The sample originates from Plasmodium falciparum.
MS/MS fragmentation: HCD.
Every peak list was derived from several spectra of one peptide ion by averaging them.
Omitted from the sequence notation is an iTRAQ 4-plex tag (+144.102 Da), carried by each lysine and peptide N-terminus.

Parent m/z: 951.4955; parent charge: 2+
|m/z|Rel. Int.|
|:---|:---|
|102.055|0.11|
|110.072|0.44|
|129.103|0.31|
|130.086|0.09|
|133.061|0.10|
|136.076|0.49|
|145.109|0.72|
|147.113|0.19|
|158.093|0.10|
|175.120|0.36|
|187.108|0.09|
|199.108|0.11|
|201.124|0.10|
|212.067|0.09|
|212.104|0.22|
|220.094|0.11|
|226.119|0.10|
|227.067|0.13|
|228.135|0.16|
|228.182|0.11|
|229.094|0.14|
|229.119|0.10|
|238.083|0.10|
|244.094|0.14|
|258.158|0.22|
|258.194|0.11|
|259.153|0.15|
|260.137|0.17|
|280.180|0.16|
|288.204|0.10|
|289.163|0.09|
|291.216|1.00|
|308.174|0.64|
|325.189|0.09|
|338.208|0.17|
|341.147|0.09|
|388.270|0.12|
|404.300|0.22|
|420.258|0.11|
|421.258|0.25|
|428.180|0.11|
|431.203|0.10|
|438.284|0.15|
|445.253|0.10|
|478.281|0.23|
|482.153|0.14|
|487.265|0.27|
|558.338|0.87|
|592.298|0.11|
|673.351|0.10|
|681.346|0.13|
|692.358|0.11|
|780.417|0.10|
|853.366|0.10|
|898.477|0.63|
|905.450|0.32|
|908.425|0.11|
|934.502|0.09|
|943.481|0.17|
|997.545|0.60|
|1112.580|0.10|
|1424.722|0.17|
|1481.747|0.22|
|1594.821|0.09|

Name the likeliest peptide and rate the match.
  YIGPNTDVPAGDIGVGGR (near certain)

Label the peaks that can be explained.
mz,ion
175.120,y1
289.163,y3
445.253,y5
558.338,y6
898.477,y10
997.545,y11
1112.580,y12
1424.722,y15
1481.747,y16
1594.821,y17
308.174,b1
421.258,b2
478.281,b3
905.450,b7
158.093,y1-NH3
280.180,a1
201.124,internal DI-CO
212.104,internal PN
226.119,internal PAG
229.119,internal DI
244.094,internal AGD
325.189,internal VPAG
341.147,internal PAGD
428.180,internal PNTD
136.076,imm(Y)
145.109,tag ion

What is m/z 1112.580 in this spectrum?
m/z: 1112.580 | Ion: y12 | Description: the last 12 residues (DVPAGDIGVGGR), charge 1+

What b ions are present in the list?
b1, b2, b3 and b7.